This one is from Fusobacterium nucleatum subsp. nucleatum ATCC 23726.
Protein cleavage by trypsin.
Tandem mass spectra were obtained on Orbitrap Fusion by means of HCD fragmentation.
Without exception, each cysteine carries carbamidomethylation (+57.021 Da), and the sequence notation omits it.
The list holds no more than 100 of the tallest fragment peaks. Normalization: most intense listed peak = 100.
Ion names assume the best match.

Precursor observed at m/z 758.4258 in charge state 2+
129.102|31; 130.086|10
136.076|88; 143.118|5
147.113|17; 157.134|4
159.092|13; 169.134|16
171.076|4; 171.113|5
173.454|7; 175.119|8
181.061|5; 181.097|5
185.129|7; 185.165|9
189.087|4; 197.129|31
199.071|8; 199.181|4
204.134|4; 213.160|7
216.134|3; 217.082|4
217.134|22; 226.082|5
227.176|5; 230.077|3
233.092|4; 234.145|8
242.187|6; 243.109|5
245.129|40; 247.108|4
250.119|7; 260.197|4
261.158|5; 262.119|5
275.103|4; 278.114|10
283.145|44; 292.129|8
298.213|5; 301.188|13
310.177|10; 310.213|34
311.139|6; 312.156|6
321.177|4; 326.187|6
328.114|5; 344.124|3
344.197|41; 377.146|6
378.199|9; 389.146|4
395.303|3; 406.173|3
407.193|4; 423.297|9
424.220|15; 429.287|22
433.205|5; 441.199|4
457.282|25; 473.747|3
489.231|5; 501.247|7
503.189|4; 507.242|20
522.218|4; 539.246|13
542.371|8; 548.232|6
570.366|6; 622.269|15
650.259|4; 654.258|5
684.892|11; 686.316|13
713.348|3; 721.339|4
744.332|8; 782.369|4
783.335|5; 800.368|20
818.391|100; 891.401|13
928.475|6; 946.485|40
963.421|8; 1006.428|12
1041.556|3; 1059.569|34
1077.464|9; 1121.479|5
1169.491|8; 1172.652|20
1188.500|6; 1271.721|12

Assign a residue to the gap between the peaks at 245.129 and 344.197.
Subtraction gives 99.068, which matches the residue mass of valine (V) (99.068).

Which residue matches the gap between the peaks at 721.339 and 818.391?
The residue mass of proline (P) is 97.053, which matches the gap of 97.052.

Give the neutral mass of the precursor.
Neutral mass: 1514.837 Da; formula: (m/z − 1.00728) × 2.

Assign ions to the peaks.
y1 at 147.113; y2 at 234.145; y3 at 321.177; y4 at 378.199; y5 at 507.242; y6 at 622.269; y7 at 721.339; y8 at 818.391; y9 at 946.485; y9^2 at 473.747; y10 at 1059.569; y11 at 1172.652; y12 at 1271.721; y13^2 at 684.892; b2 at 245.129; b3 at 344.197; b4 at 457.282; b5 at 570.366; y1-H2O at 129.102; y1-NH3 at 130.086; y2-H2O at 216.134; y5-H2O at 489.231; y9-H2O at 928.475; y10-H2O at 1041.556; b3-H2O at 326.187; a2 at 217.134; a4 at 429.287; a5 at 542.371; PV-CO internal at 169.134; VI-CO internal at 185.165; PV internal at 197.129; II-CO internal at 199.181; VI internal at 213.160; II internal at 227.176; IK internal at 242.187; PVI internal at 310.213; PVD internal at 312.156; PVII internal at 423.297; PVDE internal at 441.199

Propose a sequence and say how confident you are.
#1 FPVIIKPVDEGSSK (99%)
Likely interfering peptide: FYQNYNFDNYK/2 at m/z 758.33, with y2 at 310.177; b2 at 311.139; y3 at 424.220; y4 at 539.246; y5 at 686.316; y7 at 963.421; y8 at 1077.464